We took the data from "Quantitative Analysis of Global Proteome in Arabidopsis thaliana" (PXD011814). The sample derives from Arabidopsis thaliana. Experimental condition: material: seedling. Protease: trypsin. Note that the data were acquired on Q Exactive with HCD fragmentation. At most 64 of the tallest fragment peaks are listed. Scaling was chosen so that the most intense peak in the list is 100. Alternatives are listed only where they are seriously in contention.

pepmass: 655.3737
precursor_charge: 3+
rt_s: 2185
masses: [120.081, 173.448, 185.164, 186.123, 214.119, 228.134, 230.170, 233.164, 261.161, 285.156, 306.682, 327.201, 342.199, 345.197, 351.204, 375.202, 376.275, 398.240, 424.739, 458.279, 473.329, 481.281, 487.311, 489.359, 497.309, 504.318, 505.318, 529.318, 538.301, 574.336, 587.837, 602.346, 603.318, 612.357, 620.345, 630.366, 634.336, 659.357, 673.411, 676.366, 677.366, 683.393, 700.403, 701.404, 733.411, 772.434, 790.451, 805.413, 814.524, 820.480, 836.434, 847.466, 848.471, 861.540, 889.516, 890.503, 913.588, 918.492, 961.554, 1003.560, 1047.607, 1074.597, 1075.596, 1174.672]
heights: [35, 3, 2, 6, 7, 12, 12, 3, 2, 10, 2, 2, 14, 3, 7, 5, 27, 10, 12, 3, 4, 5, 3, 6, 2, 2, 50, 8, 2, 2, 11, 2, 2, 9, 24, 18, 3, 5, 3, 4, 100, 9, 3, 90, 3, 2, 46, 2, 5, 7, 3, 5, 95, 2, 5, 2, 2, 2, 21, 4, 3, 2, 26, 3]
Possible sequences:
1. (tmt)-DLATAFLNVLGN(deam)EK(tmt): firm, 99%
Modifications: a TMT 6/10/11-plex tag on the N-terminus, deamidation on N12 and a TMT 6/10/11-plex tag on K14
Theoretical neutral mass: 1963.1032 Da
Cleavages seen: 13 of 13
Identified fragments:
* 120.081 = imm(F)
* 186.123 = internal NV-CO
* 214.119 = internal NV
* 228.134 = internal LN
* 230.170 = cleaved tag
* 233.164 = internal FL-CO
* 261.161 = internal FL
* 327.201 = internal LNV
* 345.197 = b1
* 375.202 = internal FLN
* 376.275 = y1
* 458.279 = b2
* 487.311 = y2-H2O
* 505.318 = y2
* 529.318 = b3
* 603.318 = y3-NH3
* 612.357 = b4-H2O
* 620.345 = y3
* 630.366 = b4
* 659.357 = y4-H2O
* 673.411 = a5
* 677.366 = y4
* 683.393 = b5-H2O
* 701.404 = b5
* 772.434 = y5-H2O
* 790.451 = y5
* 820.480 = a6
* 848.471 = b6
* 889.516 = y6
* 961.554 = b7
* 1003.560 = y7
* 1047.607 = a8
* 1075.596 = b8
* 1174.672 = b9